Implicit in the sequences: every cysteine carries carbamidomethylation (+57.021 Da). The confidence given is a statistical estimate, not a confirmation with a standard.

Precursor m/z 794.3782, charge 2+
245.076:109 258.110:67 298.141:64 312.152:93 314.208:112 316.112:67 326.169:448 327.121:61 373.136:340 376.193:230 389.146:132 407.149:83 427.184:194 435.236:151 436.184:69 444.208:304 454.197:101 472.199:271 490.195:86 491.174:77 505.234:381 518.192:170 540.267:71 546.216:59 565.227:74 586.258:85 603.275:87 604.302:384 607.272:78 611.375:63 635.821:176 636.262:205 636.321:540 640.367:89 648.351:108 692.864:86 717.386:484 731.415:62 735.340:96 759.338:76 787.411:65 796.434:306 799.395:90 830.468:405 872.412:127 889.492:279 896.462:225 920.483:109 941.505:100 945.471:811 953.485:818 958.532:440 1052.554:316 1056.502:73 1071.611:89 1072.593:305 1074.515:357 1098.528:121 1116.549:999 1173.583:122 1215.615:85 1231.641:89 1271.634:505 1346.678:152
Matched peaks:
ion	m/z
y3 +LM[+15.9949]R	435.236
y5 +NV	648.351
y7 +TF	896.462
y8 +G	953.485
y9 +Y	1116.549
y10 +V	1215.615
b3 +GAE	258.110
b4 +D	373.136
b5 +V	472.199
y6-CH4SO	731.415
y8-CH4SO	889.492
y9-CH4SO	1052.554
y9-H2O	1098.528
b5-H2O	454.197
a5	444.208
int. AED	316.112
Putative peptide: GAEDVYGTFNVLM[+15.9949]R (confidence 99%)
Formula: C69H106N18O23S
Precursor mass error: +1.2 ppm
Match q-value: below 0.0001
Observed mass: 1586.742 Da
Order taken from the database: G1-E3, T8-F9, N10-V11, L12-R14
Probable co-eluting peptide: LEDCLQLLVESNR/2 at m/z 794.90, with y3 376.193, y4 505.234, b4 518.192, y5 604.302, y6 717.386, b6 759.338, y7 830.468, b7 872.412, y8 958.532, y9 1071.611, y10 1231.641, y11 1346.678

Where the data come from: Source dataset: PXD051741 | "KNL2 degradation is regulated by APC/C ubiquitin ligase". Organism(s): Arabidopsis thaliana. Recorded for this sample: extract: IgG bead affinity purification, in-gel tryptic digest. Protease for the digest: trypsin. Which instrument? maXis.